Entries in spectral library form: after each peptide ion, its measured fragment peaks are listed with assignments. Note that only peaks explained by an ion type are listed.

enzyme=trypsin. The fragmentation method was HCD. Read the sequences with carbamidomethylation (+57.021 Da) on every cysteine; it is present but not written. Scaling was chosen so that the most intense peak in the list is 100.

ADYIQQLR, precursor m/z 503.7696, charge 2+
m/z=158.093; intensity=4.5; label=y1-NH3
m/z=159.076; intensity=6.8; label=a2
m/z=175.119; intensity=17.0; label=y1
m/z=187.071; intensity=9.3; label=b2
m/z=242.150; intensity=1.6; label=internal IQ
m/z=249.160; intensity=17.9; label=internal YI-CO
m/z=251.102; intensity=9.3; label=internal DY-CO
m/z=257.125; intensity=2.0; label=internal QQ
m/z=271.176; intensity=2.1; label=y2-NH3
m/z=277.156; intensity=1.7; label=internal YI
m/z=279.097; intensity=4.8; label=internal DY
m/z=288.203; intensity=7.5; label=y2
m/z=329.207; intensity=1.6; label=y5++
m/z=350.134; intensity=16.7; label=b3
m/z=370.211; intensity=1.4; label=internal IQQ
m/z=416.261; intensity=18.7; label=y3
m/z=526.310; intensity=6.9; label=y4-H2O
m/z=527.295; intensity=11.7; label=y4-NH3
m/z=544.320; intensity=100.0; label=y4
m/z=657.403; intensity=53.3; label=y5
m/z=820.468; intensity=28.7; label=y6
m/z=935.491; intensity=9.4; label=y7
Confidence in the match: 0.99

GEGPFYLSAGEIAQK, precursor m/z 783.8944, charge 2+
m/z=147.113; intensity=8.0; label=y1
m/z=155.082; intensity=18.6; label=internal GP
m/z=159.076; intensity=4.0; label=a2
m/z=172.107; intensity=3.0; label=internal AQ-CO
m/z=187.071; intensity=12.0; label=b2
m/z=200.102; intensity=2.9; label=internal AQ
m/z=217.134; intensity=18.3; label=internal PF-CO
m/z=244.094; intensity=7.2; label=b3
m/z=245.129; intensity=19.3; label=internal PF
m/z=257.162; intensity=7.4; label=y2-H2O
m/z=258.145; intensity=12.1; label=y2-NH3
m/z=275.171; intensity=11.4; label=y2
m/z=300.155; intensity=1.9; label=internal GEI
m/z=302.151; intensity=20.2; label=internal GPF
m/z=313.187; intensity=2.2; label=internal IAQ
m/z=341.146; intensity=10.0; label=b4
m/z=345.140; intensity=4.1; label=internal SAGE
m/z=346.208; intensity=28.1; label=y3
m/z=371.194; intensity=3.6; label=internal AGEI
m/z=408.191; intensity=11.5; label=internal PFY
m/z=459.293; intensity=20.9; label=y4
m/z=460.220; intensity=4.0; label=a5
m/z=465.214; intensity=7.5; label=internal GPFY
m/z=470.204; intensity=4.1; label=b5-H2O
m/z=488.216; intensity=10.3; label=b5
m/z=511.256; intensity=2.3; label=internal FYLS
m/z=588.339; intensity=3.2; label=y5
m/z=633.269; intensity=11.6; label=b6-H2O
m/z=645.356; intensity=31.6; label=y6
m/z=651.279; intensity=3.8; label=b6
m/z=662.349; intensity=8.4; label=y12++
m/z=698.385; intensity=2.8; label=y7-H2O
m/z=716.393; intensity=30.2; label=y7
m/z=803.425; intensity=100.0; label=y8
m/z=916.509; intensity=78.8; label=y9
m/z=1079.573; intensity=40.8; label=y10
m/z=1226.644; intensity=15.9; label=y11
Confidence in the match: 0.99

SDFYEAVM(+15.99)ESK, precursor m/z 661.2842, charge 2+
m/z=147.112; intensity=19.9; label=y1
m/z=203.067; intensity=27.8; label=b2
m/z=234.144; intensity=16.1; label=y2
m/z=350.135; intensity=50.3; label=b3
m/z=446.223; intensity=21.0; label=y4-CH4SO
m/z=510.223; intensity=51.7; label=y4
m/z=609.290; intensity=23.4; label=y5
m/z=680.330; intensity=52.8; label=y6
m/z=745.370; intensity=47.7; label=y7-CH4SO
m/z=791.368; intensity=16.8; label=y7-H2O
m/z=809.361; intensity=100.0; label=y7
m/z=972.433; intensity=24.5; label=y8
m/z=973.435; intensity=27.3; label=y8 iso1
Confidence in the match: 0.99